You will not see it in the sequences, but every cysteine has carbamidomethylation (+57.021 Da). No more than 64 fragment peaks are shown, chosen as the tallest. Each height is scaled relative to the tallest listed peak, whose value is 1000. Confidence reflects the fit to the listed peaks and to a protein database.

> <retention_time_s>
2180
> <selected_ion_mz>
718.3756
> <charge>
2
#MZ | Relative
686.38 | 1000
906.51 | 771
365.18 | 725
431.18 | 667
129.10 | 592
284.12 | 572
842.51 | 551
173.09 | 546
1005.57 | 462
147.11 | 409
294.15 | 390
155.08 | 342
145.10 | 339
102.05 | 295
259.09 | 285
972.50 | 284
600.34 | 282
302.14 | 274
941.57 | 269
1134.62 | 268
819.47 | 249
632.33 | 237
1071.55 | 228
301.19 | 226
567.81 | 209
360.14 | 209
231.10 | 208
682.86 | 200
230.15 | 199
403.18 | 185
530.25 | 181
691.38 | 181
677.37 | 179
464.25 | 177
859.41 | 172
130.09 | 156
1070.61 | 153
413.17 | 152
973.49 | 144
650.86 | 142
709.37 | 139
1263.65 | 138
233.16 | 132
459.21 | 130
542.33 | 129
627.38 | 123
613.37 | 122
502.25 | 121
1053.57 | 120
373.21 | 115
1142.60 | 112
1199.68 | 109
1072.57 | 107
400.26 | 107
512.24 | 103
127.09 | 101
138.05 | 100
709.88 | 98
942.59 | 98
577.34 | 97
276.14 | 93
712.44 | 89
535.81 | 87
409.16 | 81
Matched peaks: y_1 +K 147.11, y_2 +M(ox) 294.15, y_3 +A 365.18, y_4 +V 464.25, y_5 +L 577.34, y_6 +N 691.38, y_7 +K 819.47, y_8 +S 906.51, y_9 +V 1005.57, y_10 +E 1134.62, y_10^2+ 567.81, y_11 +E 1263.65, y_11^2+ 632.33, y_12^2+ +T 682.86, b_2 +AT 173.09, b_3 +E 302.14, b_4 +E 431.18, b_5 +V 530.25, b_8 +SKN 859.41, b_9 +L 972.50, b_10 +V 1071.55, b_11 +A 1142.60, y_1-18 129.10, y_1-17 130.09, y_2-64 230.15, y_2-18 276.14, y_3-64 301.19, y_4-64 400.26, y_6-64 627.38, y_8-64 842.51, y_9-64 941.57, y_10-64 1070.61, y_10-64^2+ 535.81, y_11-64^2+ 600.34, y_12-64^2+ 650.86, b_2-18 155.08, b_3-18 284.12, b_4-18 413.17, b_5-18 512.24, b_10-18 1053.57, a_2 145.10, a_4 403.18, prec-64^2+ 686.38, prec-18^2+ 709.37, internal TE 231.10, internal EE 259.09, internal TEE 360.14, immonium E 102.05
Potential peptides:
1. ATEEVSKNLVAM(ox)K (0.99)
Mods: oxidation on M12; Calculated mass: 1434.7388 Da; Error: -1.5 ppm; Bonds covered: 12 of 12; Taxon: Homo sapiens; Precursor neutral mass: 1434.737 Da

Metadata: The sample was sourced from Homo sapiens. Digestion was done with trypsin. The fragments were produced by HCD.